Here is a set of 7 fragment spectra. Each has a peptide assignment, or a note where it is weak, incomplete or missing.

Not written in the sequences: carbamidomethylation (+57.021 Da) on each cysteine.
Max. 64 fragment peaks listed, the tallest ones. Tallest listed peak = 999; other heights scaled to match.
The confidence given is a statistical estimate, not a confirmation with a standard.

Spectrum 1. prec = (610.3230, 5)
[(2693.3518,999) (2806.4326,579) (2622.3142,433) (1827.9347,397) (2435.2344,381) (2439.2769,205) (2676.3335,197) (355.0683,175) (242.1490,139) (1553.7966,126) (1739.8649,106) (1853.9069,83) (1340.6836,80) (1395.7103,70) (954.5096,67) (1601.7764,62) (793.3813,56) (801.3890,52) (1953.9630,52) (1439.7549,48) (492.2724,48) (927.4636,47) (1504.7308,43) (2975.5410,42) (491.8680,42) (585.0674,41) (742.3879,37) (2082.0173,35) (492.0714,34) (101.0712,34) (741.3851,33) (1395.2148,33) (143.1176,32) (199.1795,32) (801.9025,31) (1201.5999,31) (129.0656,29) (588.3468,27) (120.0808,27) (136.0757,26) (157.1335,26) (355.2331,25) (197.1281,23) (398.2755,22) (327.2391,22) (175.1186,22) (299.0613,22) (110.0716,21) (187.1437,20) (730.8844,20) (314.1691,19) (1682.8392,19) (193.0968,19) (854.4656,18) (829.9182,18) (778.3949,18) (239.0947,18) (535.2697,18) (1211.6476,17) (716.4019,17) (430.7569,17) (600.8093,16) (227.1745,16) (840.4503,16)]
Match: AGLLAGDRLVEVNGENVEKETHQQVVSR (99%)
Backbone bonds with an ion: 16 of 27
Protein's organism: Homo sapiens
Peak identities: 175.1186 (y1+), 588.3468 (y5+), 716.4019 (y6+), 954.5096 (y8+), 1211.6476 (y10+), 1340.6836 (y11+), 1439.7549 (y12+), 1553.7966 (y13+), 1682.8392 (y14+), 1739.8649 (y15+), 1853.9069 (y16+), 927.4636 (y16++), 2082.0173 (y18+), 2622.3142 (y23+), 2693.3518 (y24+), 2806.4326 (y25+), 129.0656 (b2+), 242.1490 (b3+), 355.2331 (b4+), 2676.3335 (y24-NH3+), 1395.2148 (y25-NH3++), 101.0712 (a2+), 327.2391 (a4+), 199.1795 (int LL-CO), 227.1745 (int LL), 110.0716 (imm(H)), 1395.7103 (y25-NH3++ isotope)

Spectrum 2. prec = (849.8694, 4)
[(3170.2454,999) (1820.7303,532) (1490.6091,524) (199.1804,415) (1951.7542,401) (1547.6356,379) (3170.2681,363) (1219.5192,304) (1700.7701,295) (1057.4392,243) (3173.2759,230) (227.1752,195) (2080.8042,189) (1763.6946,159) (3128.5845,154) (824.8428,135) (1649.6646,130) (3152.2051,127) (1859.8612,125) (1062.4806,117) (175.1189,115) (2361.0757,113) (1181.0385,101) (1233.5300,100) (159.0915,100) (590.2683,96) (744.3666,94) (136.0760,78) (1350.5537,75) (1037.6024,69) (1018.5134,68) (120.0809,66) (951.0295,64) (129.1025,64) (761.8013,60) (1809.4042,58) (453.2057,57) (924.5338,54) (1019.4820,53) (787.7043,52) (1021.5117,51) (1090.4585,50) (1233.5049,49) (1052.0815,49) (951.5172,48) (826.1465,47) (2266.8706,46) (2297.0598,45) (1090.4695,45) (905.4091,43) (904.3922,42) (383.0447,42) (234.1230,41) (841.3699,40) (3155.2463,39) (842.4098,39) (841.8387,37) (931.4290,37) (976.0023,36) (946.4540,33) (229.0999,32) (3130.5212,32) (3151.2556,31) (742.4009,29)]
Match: ILPGNMKDNFWEMGDTGPCGPCSEIHYDR (90%)
Backbone bonds with an ion: 13 of 28
Protein's organism: Homo sapiens
Peak identities: 175.1189 (y1+), 453.2057 (y3+), 590.2683 (y4+), 1233.5300 (y10+), 1490.6091 (y12+), 1547.6356 (y13+), 824.8428 (y14++), 1763.6946 (y15+), 1820.7303 (y16+), 1951.7542 (y17+), 2080.8042 (y18+), 2266.8706 (y19+), 3170.2681 (y27+), 1057.4392 (y27+++), 227.1752 (b2+), 199.1804 (a2+), 120.0809 (imm(F)), 136.0760 (imm(Y)), 159.0915 (imm(W))

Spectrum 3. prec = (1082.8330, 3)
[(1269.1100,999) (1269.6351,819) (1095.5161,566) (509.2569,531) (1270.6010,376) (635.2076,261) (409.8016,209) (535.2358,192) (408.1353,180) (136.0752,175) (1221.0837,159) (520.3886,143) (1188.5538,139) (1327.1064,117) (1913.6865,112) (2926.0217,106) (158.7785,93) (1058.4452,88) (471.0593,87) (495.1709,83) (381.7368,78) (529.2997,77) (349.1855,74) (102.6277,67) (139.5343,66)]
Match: (+42.01)-SDYSTGGPPPGPPPPAGGGGGAGGAGGGPPPGPPGAGDR (60%)
Peak identities: 509.2569 (y11++), 1188.5538 (y14+), 1269.1100 (y32++), 408.1353 (b3+), 495.1709 (b4+), 1058.4452 (b11+), 349.1855 (int GPPP), 136.0752 (imm(Y))

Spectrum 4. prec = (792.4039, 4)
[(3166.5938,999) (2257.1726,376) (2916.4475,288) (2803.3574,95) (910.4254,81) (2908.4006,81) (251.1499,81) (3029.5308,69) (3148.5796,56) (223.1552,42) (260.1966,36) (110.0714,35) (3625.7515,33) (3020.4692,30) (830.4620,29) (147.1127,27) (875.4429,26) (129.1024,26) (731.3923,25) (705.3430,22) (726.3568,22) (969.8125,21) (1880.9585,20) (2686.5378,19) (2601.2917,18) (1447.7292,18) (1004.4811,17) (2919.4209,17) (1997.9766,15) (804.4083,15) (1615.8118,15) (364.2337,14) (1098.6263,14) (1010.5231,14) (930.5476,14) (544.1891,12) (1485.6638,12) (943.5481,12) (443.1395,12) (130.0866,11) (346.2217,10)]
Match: HLLSDQTDPFNRSPLTMDQIRPNTELK (90%)
Backbone bonds with an ion: 8 of 26
Protein's organism: Homo sapiens
Peak identities: 147.1127 (y1+), 260.1966 (y2+), 1098.6263 (y9+), 2257.1726 (y19+), 2601.2917 (y22+), 2803.3574 (y24+), 2916.4475 (y25+), 3029.5308 (y26+), 1010.5231 (y26+++), 251.1499 (b2+), 364.2337 (b3+), 910.4254 (b8+), 969.8125 (b25+++), 3020.4692 (b26+), 129.1024 (y1-H2O+), 130.0866 (y1-NH3+), 346.2217 (b3-H2O+), 223.1552 (a2+), 3166.5938 (precursor+), 110.0714 (imm(H))

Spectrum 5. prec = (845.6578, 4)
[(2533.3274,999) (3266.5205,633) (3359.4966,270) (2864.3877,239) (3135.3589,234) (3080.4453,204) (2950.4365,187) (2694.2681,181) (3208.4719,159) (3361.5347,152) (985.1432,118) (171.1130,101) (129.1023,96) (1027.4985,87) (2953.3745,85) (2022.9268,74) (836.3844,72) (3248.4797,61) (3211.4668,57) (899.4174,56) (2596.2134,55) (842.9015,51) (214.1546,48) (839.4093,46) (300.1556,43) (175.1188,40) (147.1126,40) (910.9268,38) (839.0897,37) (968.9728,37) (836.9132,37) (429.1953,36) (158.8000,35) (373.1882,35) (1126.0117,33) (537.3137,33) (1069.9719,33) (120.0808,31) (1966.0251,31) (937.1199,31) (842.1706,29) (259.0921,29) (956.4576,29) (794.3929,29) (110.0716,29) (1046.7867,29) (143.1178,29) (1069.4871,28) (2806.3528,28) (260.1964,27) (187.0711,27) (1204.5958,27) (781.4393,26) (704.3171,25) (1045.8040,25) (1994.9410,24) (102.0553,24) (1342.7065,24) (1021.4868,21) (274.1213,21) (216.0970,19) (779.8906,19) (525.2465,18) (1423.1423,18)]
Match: LGEESGIVESKLDSDFNISSHSELENSSELK (90%)
Backbone bonds with an ion: 12 of 30
Protein's organism: Homo sapiens
Peak identities: 147.1126 (y1+), 260.1964 (y2+), 2022.9268 (y18+), 1069.4871 (y19++), 1126.0117 (y20++), 2694.2681 (y24+), 2864.3877 (y26+), 3080.4453 (y28+), 1027.4985 (y28+++), 3266.5205 (y30+), 171.1130 (b2+), 300.1556 (b3+), 429.1953 (b4+), 910.9268 (b17++), 129.1023 (y1-H2O+), 3248.4797 (y30-H2O+), 143.1178 (a2+), 102.0553 (imm(E)), 110.0716 (imm(H)), 120.0808 (imm(F))

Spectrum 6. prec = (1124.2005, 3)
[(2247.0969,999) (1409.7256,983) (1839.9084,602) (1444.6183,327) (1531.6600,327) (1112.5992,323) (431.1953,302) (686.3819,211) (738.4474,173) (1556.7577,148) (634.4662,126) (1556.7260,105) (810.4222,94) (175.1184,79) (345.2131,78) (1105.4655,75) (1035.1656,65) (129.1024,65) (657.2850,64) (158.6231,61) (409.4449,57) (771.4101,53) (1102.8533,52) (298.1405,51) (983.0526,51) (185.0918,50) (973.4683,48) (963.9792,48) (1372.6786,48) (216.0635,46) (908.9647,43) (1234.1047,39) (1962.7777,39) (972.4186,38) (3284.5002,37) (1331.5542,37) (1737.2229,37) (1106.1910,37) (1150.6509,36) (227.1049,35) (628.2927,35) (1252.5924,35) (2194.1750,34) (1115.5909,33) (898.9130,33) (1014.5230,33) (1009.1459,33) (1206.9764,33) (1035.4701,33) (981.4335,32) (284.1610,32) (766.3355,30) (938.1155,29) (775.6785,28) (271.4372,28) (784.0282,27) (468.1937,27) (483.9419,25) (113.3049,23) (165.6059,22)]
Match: (+42.01)-MQTSEREGSGPELSPSVM(+15.99)PEAPLESPPFPTK (90%)
Backbone bonds with an ion: 10 of 30
Protein's organism: Homo sapiens
Peak identities: 345.2131 (y3+), 686.3819 (y6+), 1112.5992 (y10+), 1409.7256 (y13+), 1556.7577 (y14+), 1839.9084 (y17+), 963.9792 (y18++), 1234.1047 (y24++), 1105.4655 (b10+), 1331.5542 (b12+), 1444.6183 (b13+), 1531.6600 (b14+), 766.3355 (b14++), 981.4335 (b18++), 129.1024 (y1-H2O+), 657.2850 (b12-H2O++), 898.9130 (b17-H2O++), 972.4186 (b18-H2O++), 185.0918 (int SP), 284.1610 (int PSV), 298.1405 (int PEA), 431.1953 (int PSVM(+15.99))

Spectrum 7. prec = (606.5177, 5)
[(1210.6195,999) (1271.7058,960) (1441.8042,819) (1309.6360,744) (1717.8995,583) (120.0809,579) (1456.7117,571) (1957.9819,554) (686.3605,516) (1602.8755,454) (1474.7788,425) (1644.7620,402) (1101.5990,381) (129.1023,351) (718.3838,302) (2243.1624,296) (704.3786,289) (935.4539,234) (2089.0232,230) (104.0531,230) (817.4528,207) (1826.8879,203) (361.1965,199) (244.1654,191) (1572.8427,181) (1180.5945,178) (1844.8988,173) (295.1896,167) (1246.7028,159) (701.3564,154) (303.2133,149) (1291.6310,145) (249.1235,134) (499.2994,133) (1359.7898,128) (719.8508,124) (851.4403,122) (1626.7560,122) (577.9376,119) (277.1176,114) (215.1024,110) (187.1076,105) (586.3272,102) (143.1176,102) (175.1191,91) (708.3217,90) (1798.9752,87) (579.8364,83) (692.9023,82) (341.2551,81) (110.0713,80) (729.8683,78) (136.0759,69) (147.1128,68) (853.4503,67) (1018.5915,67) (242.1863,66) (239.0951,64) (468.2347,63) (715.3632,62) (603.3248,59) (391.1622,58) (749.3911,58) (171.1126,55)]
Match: EGSLKGHTLAGEEFMGLGLGNLVSGGVDKR (90%)
Backbone bonds with an ion: 11 of 29
Protein's organism: Homo sapiens
Peak identities: 175.1191 (y1+), 303.2133 (y2+), 718.3838 (y7+), 817.4528 (y8+), 1101.5990 (y11+), 1271.7058 (y13+), 692.9023 (y14++), 1441.8042 (y15+), 1572.8427 (y16+), 1180.5945 (b12+), 1309.6360 (b13+), 1456.7117 (b14+), 1644.7620 (b16+), 499.2994 (y4-H2O+), 701.3564 (y7-NH3+), 2089.0232 (y21-NH3+), 1291.6310 (b13-H2O+), 719.8508 (b14-H2O++), 1626.7560 (b16-H2O+), 143.1176 (int GL-CO), 171.1126 (int GL), 187.1076 (int VS), 215.1024 (int VD), 242.1863 (int LK), 249.1235 (int EF-CO), 277.1176 (int EF), 104.0531 (imm(M)), 110.0713 (imm(H)), 120.0809 (imm(F))

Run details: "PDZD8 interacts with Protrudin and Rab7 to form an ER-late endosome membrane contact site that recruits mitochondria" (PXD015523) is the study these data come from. Sample origin: Homo sapiens. enzyme=trypsin. Which instrument? Q Exactive Plus. Note that fragments of known charge are reported as if singly charged.